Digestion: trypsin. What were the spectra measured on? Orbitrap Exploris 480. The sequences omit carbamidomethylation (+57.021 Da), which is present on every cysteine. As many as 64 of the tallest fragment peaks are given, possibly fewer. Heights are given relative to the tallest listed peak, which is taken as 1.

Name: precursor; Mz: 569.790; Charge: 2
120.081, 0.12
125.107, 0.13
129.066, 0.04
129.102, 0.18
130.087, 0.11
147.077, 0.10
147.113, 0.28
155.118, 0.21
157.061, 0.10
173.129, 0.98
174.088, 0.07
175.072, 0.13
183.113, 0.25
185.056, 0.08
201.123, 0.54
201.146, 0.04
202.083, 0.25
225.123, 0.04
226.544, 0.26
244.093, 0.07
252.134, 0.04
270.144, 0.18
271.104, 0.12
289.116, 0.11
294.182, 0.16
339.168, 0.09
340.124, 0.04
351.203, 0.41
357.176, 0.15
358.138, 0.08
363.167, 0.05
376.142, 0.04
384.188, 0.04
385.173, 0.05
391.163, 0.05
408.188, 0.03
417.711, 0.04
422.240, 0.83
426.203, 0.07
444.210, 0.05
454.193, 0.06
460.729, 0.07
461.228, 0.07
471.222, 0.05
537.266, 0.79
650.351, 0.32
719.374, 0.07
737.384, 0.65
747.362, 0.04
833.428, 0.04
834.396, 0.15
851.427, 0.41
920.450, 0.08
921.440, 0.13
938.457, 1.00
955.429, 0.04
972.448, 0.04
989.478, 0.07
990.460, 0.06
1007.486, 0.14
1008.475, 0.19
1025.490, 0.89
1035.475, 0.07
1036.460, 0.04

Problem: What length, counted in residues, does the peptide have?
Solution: It contains 11 residues.

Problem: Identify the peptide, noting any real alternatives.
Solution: LSSNSIDAGFK
Match probability: 99%

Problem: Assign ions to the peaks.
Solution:
938.457 → y_9
173.129 → a_2
1025.490 → y_10
422.240 → y_4
537.266 → y_5
737.384 → y_7
201.123 → b_2
351.203 → y_3
851.427 → y_8
650.351 → y_6
147.113 → y_1
202.083 → internal SN
183.113 → b_2-H2O
129.102 → y_1-H2O
270.144 → b_3-H2O
294.182 → y_2
834.396 → y_8-NH3
357.176 → internal IDAG
1007.486 → y_10-H2O
175.072 → internal SS
921.440 → y_9-NH3
120.081 → Imm-F
271.104 → internal SSN-H2O
130.087 → y_1-NH3
289.116 → internal SSN
147.077 → internal SS-CO
157.061 → internal SS-H2O
920.450 → y_9-H2O
461.228 → y_9-H2O^2+i
719.374 → y_7-H2O
174.088 → internal SN-CO
460.729 → y_9-H2O^2
244.093 → internal DAG
385.173 → b_4-NH3
471.222 → b_5-H2O
391.163 → internal DAGF
129.066 → internal AG
384.188 → b_4-H2O

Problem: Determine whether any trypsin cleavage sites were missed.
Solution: No site was missed.